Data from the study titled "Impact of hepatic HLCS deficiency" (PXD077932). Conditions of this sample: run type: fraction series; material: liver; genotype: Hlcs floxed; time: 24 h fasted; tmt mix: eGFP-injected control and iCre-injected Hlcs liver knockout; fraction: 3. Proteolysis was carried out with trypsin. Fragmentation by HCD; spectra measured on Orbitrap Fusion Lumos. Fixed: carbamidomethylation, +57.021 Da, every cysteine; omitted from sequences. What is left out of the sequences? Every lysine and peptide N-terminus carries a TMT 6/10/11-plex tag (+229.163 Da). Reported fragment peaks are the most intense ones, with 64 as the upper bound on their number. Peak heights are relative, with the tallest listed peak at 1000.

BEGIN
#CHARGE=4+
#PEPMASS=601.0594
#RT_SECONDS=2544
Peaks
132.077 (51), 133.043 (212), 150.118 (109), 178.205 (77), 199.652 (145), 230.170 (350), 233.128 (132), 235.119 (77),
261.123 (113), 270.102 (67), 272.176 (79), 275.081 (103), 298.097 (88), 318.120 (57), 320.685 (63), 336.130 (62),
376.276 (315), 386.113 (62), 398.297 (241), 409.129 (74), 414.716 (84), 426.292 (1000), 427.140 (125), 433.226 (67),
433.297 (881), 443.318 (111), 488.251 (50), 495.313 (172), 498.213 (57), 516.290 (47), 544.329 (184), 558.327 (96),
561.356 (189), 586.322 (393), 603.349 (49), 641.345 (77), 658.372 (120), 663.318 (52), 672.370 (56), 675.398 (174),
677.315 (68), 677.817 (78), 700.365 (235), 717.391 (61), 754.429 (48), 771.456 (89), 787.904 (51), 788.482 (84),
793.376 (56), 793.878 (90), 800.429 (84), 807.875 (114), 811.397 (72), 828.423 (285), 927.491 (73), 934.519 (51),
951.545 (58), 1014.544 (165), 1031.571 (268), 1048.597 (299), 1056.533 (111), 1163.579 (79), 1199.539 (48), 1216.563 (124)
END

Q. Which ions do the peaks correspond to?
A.
ion	m/z
immonium C(cam)	133.043
intact tag	230.170
internal-PY-CO	233.128
internal-HP	235.119
internal-PY	261.123
internal-CH-CO	270.102
internal-CN	275.081
internal-CH	298.097
y1	376.276
a2	398.297
internal-ECH-H2O	409.129
b2	426.292
internal-ECH	427.140
y2	433.297
internal-PYLN	488.251
y7-NH3++	516.290
y3-NH3	544.329
a3	558.327
y3	561.356
b3	586.322
y4-NH3	658.372
a4	672.370
y4	675.398
b9++	677.315
b9++ 13C	677.817
b4	700.365
y5-NH3	771.456
y5	788.482
a5	800.429
b5-NH3	811.397
b5	828.423
b6	927.491
y6-NH3	934.519
y6	951.545
y7-NH3	1031.571
y7	1048.597
b7	1056.533
b8-NH3	1199.539
b8	1216.563

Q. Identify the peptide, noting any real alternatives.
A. PVCNQVECHPYLNQGK
Confidence in the match: very strong, 99%

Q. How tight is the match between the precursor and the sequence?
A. The m/z calculates to 601.0594, so the error is 0.0 ppm.